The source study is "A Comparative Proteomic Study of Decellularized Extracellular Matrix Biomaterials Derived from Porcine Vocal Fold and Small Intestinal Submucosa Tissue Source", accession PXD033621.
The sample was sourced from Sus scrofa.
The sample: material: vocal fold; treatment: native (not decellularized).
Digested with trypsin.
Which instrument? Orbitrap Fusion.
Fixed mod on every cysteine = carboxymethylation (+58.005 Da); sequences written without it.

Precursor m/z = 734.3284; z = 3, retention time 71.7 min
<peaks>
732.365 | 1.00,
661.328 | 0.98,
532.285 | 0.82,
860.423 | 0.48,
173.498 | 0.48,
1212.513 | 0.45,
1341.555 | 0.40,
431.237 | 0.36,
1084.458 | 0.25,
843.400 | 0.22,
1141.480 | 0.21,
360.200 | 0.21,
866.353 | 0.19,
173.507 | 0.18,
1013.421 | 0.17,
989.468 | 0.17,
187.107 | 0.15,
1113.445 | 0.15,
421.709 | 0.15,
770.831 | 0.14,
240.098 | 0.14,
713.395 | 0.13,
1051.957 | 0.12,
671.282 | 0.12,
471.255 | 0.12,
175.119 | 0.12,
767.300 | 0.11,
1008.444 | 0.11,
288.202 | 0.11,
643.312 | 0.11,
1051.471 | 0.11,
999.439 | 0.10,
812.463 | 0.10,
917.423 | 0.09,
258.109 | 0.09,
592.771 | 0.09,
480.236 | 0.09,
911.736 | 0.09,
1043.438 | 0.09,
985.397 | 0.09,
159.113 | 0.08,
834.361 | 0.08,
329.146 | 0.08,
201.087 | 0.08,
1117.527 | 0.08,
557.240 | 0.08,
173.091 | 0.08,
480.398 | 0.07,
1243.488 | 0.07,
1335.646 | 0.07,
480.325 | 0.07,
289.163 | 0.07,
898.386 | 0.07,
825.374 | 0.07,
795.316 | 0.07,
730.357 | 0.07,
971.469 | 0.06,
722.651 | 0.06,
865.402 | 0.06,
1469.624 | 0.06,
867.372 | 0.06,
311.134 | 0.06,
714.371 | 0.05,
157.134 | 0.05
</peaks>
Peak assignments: 732.365 -> y7, 661.328 -> y6, 532.285 -> y5, 860.423 -> y8, 1212.513 -> b11, 1341.555 -> b12, 431.237 -> y4, 1084.458 -> b9, 843.400 -> y8-NH3, 1141.480 -> b10, 360.200 -> y3, 866.353 -> b7, 1013.421 -> b8, 989.468 -> y9, 187.107 -> b2, 421.709 -> y8-H2O++, 770.831 -> b14++, 240.098 -> int. EQ-H2O, 671.282 -> b12++, 175.119 -> y1, 643.312 -> y6-H2O, 258.109 -> int. EQ, 159.113 -> a2, 329.146 -> int. AEQ, 201.087 -> int. AE, 1117.527 -> y11, 173.091 -> int. TA, 289.163 -> y2, 795.316 -> b6, 1469.624 -> b13, 311.134 -> int. AEQ-H2O
Top hit: VSCFYHAFAGAEQAETAANR
Probability correct: 0.99
Mods: only the fixed ones
Bonds covered: 15 of 19
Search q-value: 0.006
Observed mass: 2199.963 Da
Peptide ends: one end was not made by the enzyme